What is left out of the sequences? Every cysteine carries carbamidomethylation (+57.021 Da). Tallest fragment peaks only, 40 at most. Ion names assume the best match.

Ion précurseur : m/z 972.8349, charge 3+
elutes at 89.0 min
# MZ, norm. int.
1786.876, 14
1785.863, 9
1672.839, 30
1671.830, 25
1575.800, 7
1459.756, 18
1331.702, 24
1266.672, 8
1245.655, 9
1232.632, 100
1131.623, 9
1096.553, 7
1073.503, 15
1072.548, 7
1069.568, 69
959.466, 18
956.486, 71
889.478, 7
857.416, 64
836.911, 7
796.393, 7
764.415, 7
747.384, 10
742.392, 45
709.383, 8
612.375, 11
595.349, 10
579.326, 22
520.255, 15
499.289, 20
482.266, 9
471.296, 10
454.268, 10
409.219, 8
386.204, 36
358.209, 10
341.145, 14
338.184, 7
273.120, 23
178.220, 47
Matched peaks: 338.184 -> y2; 409.219 -> y3; 579.326 -> y5; 742.392 -> y6; 857.416 -> y7; 956.486 -> y8; 1069.568 -> y9; 1232.632 -> y10; 1331.702 -> y11; 1459.756 -> y12; 1671.830 -> y14; 1785.863 -> y15; 273.120 -> b3; 386.204 -> b4; 499.289 -> b5; 612.375 -> b6; 889.478 -> b8; 1131.623 -> b9; 1245.655 -> b10; 482.266 -> b5-NH3; 595.349 -> b6-NH3; 709.383 -> b7-NH3; 358.209 -> a4; 471.296 -> a5; 341.145 -> int PDQ; 520.255 -> int NYK(gg); 1672.839 -> y14 iso1; 1786.876 -> y15 iso1
Match: ASNLLLNYK(gg)NPDQVYLVDYGLAYR, very strong, 99%
Modifications: a diglycine remnant of ubiquitin on K9
Precursor error: +0.4 ppm
Matched intensity: 82%
From protein: Serine/threonine-protein kinase VRK1 (VRK1, Q99986)
Protein's organism: Homo sapiens
Neutral mass: 2915.483 Da

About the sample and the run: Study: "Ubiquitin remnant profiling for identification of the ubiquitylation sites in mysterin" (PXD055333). Taxon: Homo sapiens. Conditions of this sample: strain: HEK293T; material: cells; genotype: mysterin wild type overexpression; extract: K-ε-GG ubiquitin remnant peptide enrichment. enzyme=trypsin. Which instrument and fragmentation? Orbitrap Fusion Lumos and HCD.